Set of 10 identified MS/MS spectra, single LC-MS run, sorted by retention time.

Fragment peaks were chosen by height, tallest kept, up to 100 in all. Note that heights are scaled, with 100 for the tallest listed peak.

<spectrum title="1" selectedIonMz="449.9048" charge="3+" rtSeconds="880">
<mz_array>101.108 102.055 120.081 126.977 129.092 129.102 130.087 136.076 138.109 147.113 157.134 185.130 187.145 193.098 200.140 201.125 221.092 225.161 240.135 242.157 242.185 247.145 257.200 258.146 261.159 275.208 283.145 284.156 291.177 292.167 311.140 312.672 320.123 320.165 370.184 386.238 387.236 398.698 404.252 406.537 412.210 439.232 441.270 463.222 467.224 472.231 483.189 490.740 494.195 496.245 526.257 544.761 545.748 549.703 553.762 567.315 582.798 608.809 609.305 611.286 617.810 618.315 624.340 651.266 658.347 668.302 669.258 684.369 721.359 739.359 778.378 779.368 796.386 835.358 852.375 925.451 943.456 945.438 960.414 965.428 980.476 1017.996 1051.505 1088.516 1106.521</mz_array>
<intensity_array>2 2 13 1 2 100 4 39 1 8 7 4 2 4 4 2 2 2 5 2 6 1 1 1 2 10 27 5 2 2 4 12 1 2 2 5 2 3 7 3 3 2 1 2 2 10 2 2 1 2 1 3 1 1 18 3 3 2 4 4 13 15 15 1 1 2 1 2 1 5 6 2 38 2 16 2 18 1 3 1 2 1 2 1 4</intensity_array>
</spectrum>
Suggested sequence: LKYFGDGYEKK - 99%
Mods: none
Share of listed intensity explained: 82%
Bonds covered: 10 of 10
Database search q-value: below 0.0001
Fragment annotation: 101.108 imm. K, 102.055 imm. E, 120.081 imm. F, 129.102 y1-H2O, 130.087 y1-NH3, 136.076 imm. Y, 138.109 y2²⁺, 147.113 y1, 193.098 int. GY-CO, 221.092 int. GY, 225.161 b2-NH3, 240.135 int. EK-H2O, 242.185 b2, 257.200 y2-H2O, 258.146 int. EK, 275.208 y2, 283.145 int. YF-CO, 292.167 int. KY, 311.140 int. YF, 312.672 y5²⁺, 320.123 int. FGD, 370.184 y6²⁺, 386.238 y3-H2O, 387.236 b3-H2O, 398.698 y7²⁺, 404.252 y3, 412.210 y10³⁺, 439.232 int. KYF, 463.222 y8-H2O²⁺, 472.231 y8²⁺, 483.189 int. YFGD, 544.761 y9-H2O²⁺, 553.762 y9²⁺, 567.315 y4, 608.809 y10-H2O²⁺, 609.305 y10-NH3²⁺, 617.810 y10²⁺, 618.315 y10²⁺ M+1, 624.340 y5, 721.359 y6-H2O, 739.359 y6, 778.378 y7-H2O, 779.368 y7-NH3, 796.386 y7, 925.451 y8-H2O, 943.456 y8, 1088.516 y9-H2O, 1106.521 y9

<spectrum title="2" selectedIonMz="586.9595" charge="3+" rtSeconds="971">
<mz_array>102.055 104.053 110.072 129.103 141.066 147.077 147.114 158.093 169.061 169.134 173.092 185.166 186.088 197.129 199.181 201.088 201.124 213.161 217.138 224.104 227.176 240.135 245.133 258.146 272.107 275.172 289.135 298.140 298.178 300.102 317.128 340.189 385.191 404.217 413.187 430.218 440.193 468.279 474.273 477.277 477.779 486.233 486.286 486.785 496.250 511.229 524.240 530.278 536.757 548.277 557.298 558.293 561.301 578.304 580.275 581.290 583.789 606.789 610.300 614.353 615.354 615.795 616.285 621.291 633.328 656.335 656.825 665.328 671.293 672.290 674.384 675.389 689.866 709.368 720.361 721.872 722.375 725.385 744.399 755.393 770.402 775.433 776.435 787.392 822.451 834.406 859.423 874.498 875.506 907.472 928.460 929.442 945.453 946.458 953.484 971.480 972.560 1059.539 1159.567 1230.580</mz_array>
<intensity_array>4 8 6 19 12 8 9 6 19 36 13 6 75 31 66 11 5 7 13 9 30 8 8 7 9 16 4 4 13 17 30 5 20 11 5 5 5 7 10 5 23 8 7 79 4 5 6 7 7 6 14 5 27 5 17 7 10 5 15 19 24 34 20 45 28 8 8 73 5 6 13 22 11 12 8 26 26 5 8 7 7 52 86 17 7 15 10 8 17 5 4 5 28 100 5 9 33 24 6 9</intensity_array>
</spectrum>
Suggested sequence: ANMIVASTHNVPTM[+15.9949]EK - 99%
Mods: oxidation on M14
Share of listed intensity explained: 35%
Bonds covered: 12 of 15
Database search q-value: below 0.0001
Fragment annotation: 102.055 imm. E, 104.053 imm. M, 110.072 imm. H, 129.103 y1-H2O, 147.114 y1, 158.093 a2, 169.061 b2-NH3, 186.088 b2, 258.146 y2-H2O, 289.135 a3, 298.178 int. VPT, 300.102 b3-NH3, 317.128 b3, 413.187 b4-NH3, 430.218 b4, 440.193 int. STHN, 486.233 y8²⁺, 524.240 y4, 536.757 y9²⁺, 548.277 y10-CH4SO²⁺, 557.298 y5-CH4SO, 580.275 y10²⁺, 606.789 y11-H2O²⁺, 615.795 y11²⁺, 621.291 y5, 633.328 y12-CH4SO²⁺, 665.328 y12²⁺, 720.361 y6, 721.872 y13²⁺, 722.375 y13²⁺ M+1, 755.393 y14-CH4SO²⁺, 770.402 y7-CH4SO, 787.392 y14²⁺, 834.406 y7, 907.472 y8-CH4SO, 1230.580 y11
Probable second peptide in the scan: AEPVTISPTTR (2+, m/z 586.32): 201.088 b2, 298.140 b3, 561.301 y5, 674.384 y6, 775.433 y7, 874.498 y8

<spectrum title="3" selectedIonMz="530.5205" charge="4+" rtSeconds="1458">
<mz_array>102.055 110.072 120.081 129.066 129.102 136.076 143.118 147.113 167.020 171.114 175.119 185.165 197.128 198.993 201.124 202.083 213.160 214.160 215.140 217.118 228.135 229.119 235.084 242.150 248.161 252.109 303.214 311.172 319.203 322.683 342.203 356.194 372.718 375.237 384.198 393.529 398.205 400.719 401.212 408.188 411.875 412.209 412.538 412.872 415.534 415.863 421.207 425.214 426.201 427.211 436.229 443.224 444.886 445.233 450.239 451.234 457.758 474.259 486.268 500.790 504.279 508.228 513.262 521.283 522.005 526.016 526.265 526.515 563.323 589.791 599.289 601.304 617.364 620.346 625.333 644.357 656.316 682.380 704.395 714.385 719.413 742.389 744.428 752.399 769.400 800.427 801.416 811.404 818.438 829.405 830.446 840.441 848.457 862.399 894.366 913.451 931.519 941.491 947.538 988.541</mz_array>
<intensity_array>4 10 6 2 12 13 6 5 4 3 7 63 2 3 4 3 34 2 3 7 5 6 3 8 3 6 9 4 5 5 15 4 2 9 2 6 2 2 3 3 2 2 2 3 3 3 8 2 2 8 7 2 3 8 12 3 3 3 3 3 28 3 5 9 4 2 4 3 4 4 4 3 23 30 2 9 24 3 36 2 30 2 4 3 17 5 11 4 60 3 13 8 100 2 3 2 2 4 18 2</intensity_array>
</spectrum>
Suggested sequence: NHGQAEKYLHTALGYNFR - 99%
Mods: none
Share of listed intensity explained: 17%
Bonds covered: 9 of 17
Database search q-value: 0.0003
Fragment annotation: 102.055 imm. E, 110.072 imm. H, 120.081 imm. F, 136.076 imm. Y, 175.119 y1, 235.084 b2-NH3, 252.109 b2, 393.529 b10³⁺, 412.209 y7-NH3²⁺, 427.211 b11³⁺, 436.229 y3, 508.228 b5, 526.016 p-H2O⁴⁺, 526.265 p-NH3⁴⁺, 526.515 p-NH3⁴⁺ M+1, 589.791 b10²⁺, 599.289 y4, 656.316 y5, 769.400 y6, 840.441 y7, 941.491 y8
Probable second peptide in the scan: IVEVGIMATK (2+, m/z 530.81): 147.113 y1, 213.160 b2, 248.161 y2, 342.203 b3, 450.239 y4, 563.323 y5, 620.346 y6, 719.413 y7, 848.457 y8

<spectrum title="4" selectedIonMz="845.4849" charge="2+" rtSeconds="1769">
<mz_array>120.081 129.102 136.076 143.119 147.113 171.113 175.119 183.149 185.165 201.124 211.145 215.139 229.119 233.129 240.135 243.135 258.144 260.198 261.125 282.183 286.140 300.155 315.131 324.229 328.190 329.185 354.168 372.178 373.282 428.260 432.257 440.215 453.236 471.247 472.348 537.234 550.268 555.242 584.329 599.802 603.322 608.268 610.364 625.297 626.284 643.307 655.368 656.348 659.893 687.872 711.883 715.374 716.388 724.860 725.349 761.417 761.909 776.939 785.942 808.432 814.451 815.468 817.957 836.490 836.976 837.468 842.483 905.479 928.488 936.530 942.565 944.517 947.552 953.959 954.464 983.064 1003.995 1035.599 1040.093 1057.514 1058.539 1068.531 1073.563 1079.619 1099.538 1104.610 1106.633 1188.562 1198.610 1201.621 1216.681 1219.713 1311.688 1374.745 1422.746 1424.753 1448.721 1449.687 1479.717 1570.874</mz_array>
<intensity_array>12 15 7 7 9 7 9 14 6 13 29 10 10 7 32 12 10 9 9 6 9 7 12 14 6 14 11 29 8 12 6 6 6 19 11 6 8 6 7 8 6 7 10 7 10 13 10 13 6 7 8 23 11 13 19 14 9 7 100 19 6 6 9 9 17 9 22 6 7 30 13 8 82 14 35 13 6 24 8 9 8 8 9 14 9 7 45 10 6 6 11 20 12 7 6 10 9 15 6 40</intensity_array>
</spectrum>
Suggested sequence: ELEVIAVKNYVGTVR - 99%
Mods: none
Share of listed intensity explained: 22%
Bonds covered: 9 of 14
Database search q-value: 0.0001
Fragment annotation: 136.076 imm. Y, 175.119 y1, 215.139 a2, 243.135 b2, 354.168 b3-H2O, 372.178 b3, 432.257 y4, 453.236 b4-H2O, 471.247 b4, 584.329 b5, 610.364 y11²⁺, 655.368 b6, 659.893 y12²⁺, 808.432 y7, 836.976 p-NH3²⁺, 936.530 y8, 1035.599 y9, 1106.633 y10, 1219.713 y11
Probable second peptide in the scan: GTVAENAPIIPVSAHHGANLDVLLK (3+, m/z 846.14): 147.113 y1, 258.144 b3, 260.198 y2, 329.185 b4, 373.282 y3, 472.348 y4, 643.307 b7, 942.565 y9, 1079.619 y10, 1216.681 y11, 1374.745 y13, 1570.874 y15

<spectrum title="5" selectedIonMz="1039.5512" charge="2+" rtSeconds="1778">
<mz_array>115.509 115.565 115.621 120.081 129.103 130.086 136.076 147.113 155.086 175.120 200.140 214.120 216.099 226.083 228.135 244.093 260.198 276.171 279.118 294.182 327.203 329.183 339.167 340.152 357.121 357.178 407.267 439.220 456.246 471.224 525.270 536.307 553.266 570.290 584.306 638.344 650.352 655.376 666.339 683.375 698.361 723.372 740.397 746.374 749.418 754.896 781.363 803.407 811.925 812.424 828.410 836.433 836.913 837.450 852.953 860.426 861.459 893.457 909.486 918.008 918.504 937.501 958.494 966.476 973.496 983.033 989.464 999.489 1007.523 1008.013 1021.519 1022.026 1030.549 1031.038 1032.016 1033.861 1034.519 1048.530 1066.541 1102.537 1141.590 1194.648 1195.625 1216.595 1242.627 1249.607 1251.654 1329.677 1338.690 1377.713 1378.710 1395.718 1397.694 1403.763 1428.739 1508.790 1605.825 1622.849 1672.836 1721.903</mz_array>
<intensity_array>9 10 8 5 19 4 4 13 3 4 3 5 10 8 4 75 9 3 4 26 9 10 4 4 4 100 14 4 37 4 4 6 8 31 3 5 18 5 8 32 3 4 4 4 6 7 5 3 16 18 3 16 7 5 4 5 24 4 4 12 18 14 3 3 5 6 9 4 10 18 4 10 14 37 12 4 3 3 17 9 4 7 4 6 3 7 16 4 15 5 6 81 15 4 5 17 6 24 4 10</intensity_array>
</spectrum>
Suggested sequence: NEIVNIGSGKETSVNELFK - 99%
Mods: none
Share of listed intensity explained: 77%
Bonds covered: 17 of 18
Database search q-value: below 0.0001
Fragment annotation: 120.081 imm. F, 129.103 y1-H2O, 130.086 y1-NH3, 147.113 y1, 200.140 int. NI-CO, 214.120 int. VN, 216.099 a2, 226.083 b2-H2O, 228.135 int. NI, 244.093 b2, 276.171 y2-H2O, 294.182 y2, 327.203 int. IVN, 329.183 a3, 339.167 b3-H2O, 340.152 b3-NH3, 357.178 b3, 407.267 y3, 439.220 b4-NH3, 456.246 b4, 525.270 y9-NH3²⁺, 536.307 y4, 553.266 b5-NH3, 570.290 b5, 650.352 y5, 655.376 a6, 666.339 b6-NH3, 683.375 b6, 698.361 y13²⁺, 723.372 b7-NH3, 740.397 b7, 749.418 y6, 754.896 y14²⁺, 803.407 y15-NH3²⁺, 811.925 y15²⁺, 812.424 y15²⁺ M+1, 852.953 y16-NH3²⁺, 861.459 y16²⁺, 909.486 y17-NH3²⁺, 918.008 y17²⁺, 918.504 y17²⁺ M+1, 937.501 y8, 1030.549 p-H2O²⁺, 1031.038 p-NH3²⁺, 1048.530 y9-H2O, 1066.541 y9, 1141.590 b11, 1194.648 y10, 1242.627 b12, 1251.654 y11, 1329.677 b13, 1338.690 y12, 1377.713 y13-H2O, 1378.710 y13-H2O M+1, 1395.718 y13, 1428.739 b14, 1508.790 y14, 1605.825 y15-NH3, 1622.849 y15, 1721.903 y16

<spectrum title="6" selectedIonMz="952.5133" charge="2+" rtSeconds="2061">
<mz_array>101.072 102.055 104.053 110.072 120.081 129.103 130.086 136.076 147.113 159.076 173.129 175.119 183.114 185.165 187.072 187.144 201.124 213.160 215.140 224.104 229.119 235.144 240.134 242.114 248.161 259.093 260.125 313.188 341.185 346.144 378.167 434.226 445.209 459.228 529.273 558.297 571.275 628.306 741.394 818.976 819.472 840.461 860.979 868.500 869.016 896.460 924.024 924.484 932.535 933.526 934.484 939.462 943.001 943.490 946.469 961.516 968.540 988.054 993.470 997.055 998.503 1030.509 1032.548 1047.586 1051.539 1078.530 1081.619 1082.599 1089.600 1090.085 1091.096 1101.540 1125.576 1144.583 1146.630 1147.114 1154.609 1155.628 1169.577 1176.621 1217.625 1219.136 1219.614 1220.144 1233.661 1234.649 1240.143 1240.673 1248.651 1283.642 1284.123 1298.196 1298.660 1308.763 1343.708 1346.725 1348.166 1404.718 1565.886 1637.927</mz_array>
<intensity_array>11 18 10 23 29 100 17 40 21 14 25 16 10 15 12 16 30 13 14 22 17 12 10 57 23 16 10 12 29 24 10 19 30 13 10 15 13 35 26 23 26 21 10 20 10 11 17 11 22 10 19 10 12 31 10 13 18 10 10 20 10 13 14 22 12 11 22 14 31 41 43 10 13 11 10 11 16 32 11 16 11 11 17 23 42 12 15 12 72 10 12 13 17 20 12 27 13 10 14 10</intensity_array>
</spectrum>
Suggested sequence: MDVVIIGSGAGGLTTASNIK - 90%
Mods: none
Share of listed intensity explained: 21%
Bonds covered: 9 of 19
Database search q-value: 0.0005
Fragment annotation: 104.053 imm. M, 129.103 y1-H2O, 130.086 y1-NH3, 147.113 y1, 346.144 b3, 445.209 b4, 558.297 b5, 943.490 b10, 961.516 y10, 1032.548 y11, 1089.600 y12, 1176.621 y13, 1233.661 y14, 1346.725 y15

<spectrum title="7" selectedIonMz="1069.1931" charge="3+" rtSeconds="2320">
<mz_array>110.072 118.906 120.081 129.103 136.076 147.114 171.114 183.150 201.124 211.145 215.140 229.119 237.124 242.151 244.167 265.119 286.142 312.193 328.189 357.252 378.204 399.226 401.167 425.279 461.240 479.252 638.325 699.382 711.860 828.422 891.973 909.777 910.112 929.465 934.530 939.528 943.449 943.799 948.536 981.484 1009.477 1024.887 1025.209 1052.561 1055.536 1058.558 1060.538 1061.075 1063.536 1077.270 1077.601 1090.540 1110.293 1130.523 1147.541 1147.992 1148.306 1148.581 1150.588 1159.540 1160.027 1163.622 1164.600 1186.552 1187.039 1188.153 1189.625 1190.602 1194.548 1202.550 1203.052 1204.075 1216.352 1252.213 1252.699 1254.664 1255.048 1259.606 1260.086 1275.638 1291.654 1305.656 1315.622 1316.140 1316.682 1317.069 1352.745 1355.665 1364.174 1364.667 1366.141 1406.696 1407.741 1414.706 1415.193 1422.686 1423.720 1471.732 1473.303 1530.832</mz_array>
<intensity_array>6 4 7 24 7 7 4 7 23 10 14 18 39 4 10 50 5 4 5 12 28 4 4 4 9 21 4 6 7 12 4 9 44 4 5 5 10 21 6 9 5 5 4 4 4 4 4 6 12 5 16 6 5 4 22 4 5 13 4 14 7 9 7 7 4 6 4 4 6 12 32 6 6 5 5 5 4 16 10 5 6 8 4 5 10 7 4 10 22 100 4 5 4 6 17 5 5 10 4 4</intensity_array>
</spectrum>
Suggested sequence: TYLTPLISGKDSMFNDFKGFDENNNPIK - 99%
Mods: none
Share of listed intensity explained: 37%
Bonds covered: 15 of 27
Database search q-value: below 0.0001
Fragment annotation: 120.081 imm. F, 129.103 y1-H2O, 136.076 imm. Y, 147.114 y1, 237.124 a2, 265.119 b2, 312.193 int. LTP, 357.252 y3, 378.204 b3, 425.279 int. LTPL, 461.240 b4-H2O, 479.252 b4, 638.325 y11²⁺, 699.382 y6, 711.860 y12²⁺, 828.422 y7, 943.449 y8, 1130.523 y19²⁺, 1147.541 y10, 1202.550 y21²⁺, 1203.052 y21²⁺ M+1, 1275.638 y11, 1315.622 y23²⁺, 1355.665 y24-NH3²⁺, 1364.174 y24²⁺, 1407.741 b13, 1414.706 y25²⁺, 1422.686 y12

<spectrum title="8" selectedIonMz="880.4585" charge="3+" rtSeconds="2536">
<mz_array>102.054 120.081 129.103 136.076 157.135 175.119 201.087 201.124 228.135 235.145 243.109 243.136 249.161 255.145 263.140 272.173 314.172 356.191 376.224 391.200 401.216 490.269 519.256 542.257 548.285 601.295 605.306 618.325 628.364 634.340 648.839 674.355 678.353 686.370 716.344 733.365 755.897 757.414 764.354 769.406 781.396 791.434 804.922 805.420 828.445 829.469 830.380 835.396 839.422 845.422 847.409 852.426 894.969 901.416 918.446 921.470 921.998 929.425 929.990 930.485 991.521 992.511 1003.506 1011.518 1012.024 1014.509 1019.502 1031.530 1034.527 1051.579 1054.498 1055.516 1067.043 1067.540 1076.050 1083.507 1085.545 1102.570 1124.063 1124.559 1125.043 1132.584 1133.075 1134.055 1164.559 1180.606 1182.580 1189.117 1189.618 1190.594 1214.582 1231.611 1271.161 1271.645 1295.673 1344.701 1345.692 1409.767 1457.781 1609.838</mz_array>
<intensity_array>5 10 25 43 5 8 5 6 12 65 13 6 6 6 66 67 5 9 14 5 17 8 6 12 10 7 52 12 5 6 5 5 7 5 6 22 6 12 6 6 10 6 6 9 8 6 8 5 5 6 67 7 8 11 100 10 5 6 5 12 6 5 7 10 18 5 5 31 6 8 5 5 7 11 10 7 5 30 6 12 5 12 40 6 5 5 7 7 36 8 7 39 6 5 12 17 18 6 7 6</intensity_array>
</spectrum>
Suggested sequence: VYLNQYASDKLIEAIANQGFEPR - 99%
Mods: none
Share of listed intensity explained: 72%
Bonds covered: 20 of 22
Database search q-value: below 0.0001
Fragment annotation: 102.054 imm. E, 120.081 imm. F, 136.076 imm. Y, 175.119 y1, 201.087 int. EA, 228.135 int. LN, 235.145 a2, 243.109 int. NQ, 243.136 int. IE, 255.145 y2-NH3, 263.140 b2, 272.173 y2, 314.172 int. IEA, 376.224 b3, 391.200 int. YLN, 401.216 y3, 490.269 b4, 519.256 int. YLNQ, 548.285 y4, 601.295 b5-NH3, 605.306 y5, 618.325 b5, 716.344 y6-NH3, 733.365 y6, 769.406 b13²⁺, 781.396 b6, 804.922 b14²⁺, 805.420 b14²⁺ M+1, 830.380 y7-NH3, 835.396 b7-NH3, 847.409 y7, 852.426 b7, 901.416 y8-NH3, 918.446 y8, 921.470 y17-NH3²⁺, 929.990 y17²⁺, 1011.518 y18²⁺, 1012.024 y18²⁺ M+1, 1014.509 y9-NH3, 1031.530 y9, 1054.498 b9, 1067.043 y19-NH3²⁺, 1067.540 y19-NH3²⁺ M+1, 1085.545 y10-NH3, 1102.570 y10, 1124.063 y20-NH3²⁺, 1124.559 y20-NH3²⁺ M+1, 1132.584 y20²⁺, 1180.606 y21-NH3²⁺, 1182.580 b10, 1189.117 y21²⁺, 1214.582 y11-NH3, 1231.611 y11, 1295.673 b11, 1344.701 y12, 1457.781 y13

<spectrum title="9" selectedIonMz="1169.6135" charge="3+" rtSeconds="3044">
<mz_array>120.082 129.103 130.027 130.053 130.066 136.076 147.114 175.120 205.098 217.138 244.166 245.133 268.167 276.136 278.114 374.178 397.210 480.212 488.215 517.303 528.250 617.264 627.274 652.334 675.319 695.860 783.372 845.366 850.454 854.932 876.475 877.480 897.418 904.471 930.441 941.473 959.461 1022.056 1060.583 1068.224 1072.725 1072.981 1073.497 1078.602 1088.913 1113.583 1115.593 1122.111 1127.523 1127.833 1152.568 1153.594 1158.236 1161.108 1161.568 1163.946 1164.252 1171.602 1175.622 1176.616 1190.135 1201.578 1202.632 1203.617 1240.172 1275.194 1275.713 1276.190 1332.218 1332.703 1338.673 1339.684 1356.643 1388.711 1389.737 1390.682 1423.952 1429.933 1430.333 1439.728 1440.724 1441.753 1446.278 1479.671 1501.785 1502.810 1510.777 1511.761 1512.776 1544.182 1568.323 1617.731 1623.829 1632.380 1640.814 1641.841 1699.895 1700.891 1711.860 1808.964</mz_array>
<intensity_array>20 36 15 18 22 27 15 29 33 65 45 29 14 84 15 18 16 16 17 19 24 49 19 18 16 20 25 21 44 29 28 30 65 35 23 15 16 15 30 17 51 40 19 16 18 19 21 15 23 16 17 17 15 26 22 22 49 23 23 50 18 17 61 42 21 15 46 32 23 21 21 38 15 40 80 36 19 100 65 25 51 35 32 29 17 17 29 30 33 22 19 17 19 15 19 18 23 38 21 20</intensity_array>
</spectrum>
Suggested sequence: MLENEIDIAVHSLKDVPTLWSDELQITATPK - 99%
Mods: none
Share of listed intensity explained: 25%
Bonds covered: 16 of 30
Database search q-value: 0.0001
Fragment annotation: 129.103 y1-H2O, 147.114 y1, 217.138 a2, 244.166 y2, 245.133 b2, 374.178 b3, 488.215 b4, 517.303 y5, 617.264 b5, 845.366 b7, 850.454 y15²⁺, 854.932 b15²⁺, 904.471 b16²⁺, 1115.593 y10, 1163.946 p-NH3³⁺, 1190.135 y21²⁺, 1202.632 y11, 1275.194 y23²⁺, 1388.711 y12, 1501.785 y13, 1623.829 b29-NH3²⁺, 1699.895 y15, 1700.891 y15 M+1

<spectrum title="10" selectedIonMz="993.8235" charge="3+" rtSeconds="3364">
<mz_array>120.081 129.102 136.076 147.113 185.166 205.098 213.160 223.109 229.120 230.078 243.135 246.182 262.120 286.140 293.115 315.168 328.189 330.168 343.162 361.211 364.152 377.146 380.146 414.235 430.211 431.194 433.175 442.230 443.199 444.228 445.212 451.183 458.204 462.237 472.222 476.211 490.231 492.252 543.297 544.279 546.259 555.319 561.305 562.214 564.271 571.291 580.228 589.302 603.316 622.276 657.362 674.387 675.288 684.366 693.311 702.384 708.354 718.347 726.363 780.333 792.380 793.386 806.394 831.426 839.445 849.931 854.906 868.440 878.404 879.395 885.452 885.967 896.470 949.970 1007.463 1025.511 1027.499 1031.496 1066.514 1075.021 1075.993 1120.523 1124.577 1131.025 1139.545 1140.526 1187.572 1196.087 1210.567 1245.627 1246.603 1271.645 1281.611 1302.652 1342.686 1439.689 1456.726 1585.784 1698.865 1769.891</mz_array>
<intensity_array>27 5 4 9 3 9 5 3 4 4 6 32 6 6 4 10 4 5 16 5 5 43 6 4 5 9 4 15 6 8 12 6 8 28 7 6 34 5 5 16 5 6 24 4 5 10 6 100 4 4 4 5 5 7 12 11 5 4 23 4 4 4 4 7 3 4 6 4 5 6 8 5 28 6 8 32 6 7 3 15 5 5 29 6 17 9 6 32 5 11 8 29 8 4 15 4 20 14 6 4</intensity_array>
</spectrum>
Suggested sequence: FGGDLVLESYEALENAFVEGLHPMDVK - 99%
Mods: none
Share of listed intensity explained: 76%
Bonds covered: 25 of 26
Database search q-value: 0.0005
Fragment annotation: 120.081 imm. F, 129.102 y1-H2O, 136.076 imm. Y, 147.113 y1, 185.166 int. LV-CO, 205.098 b2, 213.160 int. LV, 229.120 int. DL, 230.078 int. GGD, 243.135 int. LE, 246.182 y2, 262.120 b3, 286.140 int. GDL, 293.115 int. YE, 328.189 int. DLV, 330.168 int. LES, 343.162 int. GGDL, 361.211 y3, 364.152 int. YEA, 377.146 b4, 380.146 int. ESY, 443.199 int. PMDV, 451.183 int. SYEA, 462.237 a5, 472.222 b5-H2O, 490.231 b5, 492.252 y4, 561.305 a6, 571.291 b6-H2O, 589.302 b6, 674.387 a7, 684.366 b7-H2O, 702.384 b7, 708.354 y6-H2O, 726.363 y6, 793.386 y14²⁺, 831.426 b8, 839.445 y7, 849.931 y15²⁺, 885.452 y16²⁺, 896.470 y8, 949.970 y17²⁺, 1025.511 y9, 1031.496 y18²⁺, 1066.514 y19-NH3²⁺, 1075.021 y19²⁺, 1124.577 y10, 1131.025 y20-NH3²⁺, 1139.545 y20²⁺, 1187.572 b22-NH3²⁺, 1196.087 b22²⁺, 1210.567 b11, 1245.627 y22²⁺, 1271.645 y11, 1281.611 b12, 1342.686 y12, 1439.689 y13-NH3, 1456.726 y13, 1585.784 y14, 1698.865 y15, 1769.891 y16

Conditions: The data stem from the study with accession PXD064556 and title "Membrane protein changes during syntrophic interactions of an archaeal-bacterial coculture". Species listed for the study: Nitratidesulfovibrio vulgaris str. Hildenborough and Methanococcus maripaludis S2. Sample conditions: treatment: monoculture; material: whole cells; medium: CCMA medium, anaerobic, 37 °C; time: stationary phase. Protease used: trypsin. Tandem mass spectra were obtained on Orbitrap Exploris 480 by means of HCD fragmentation.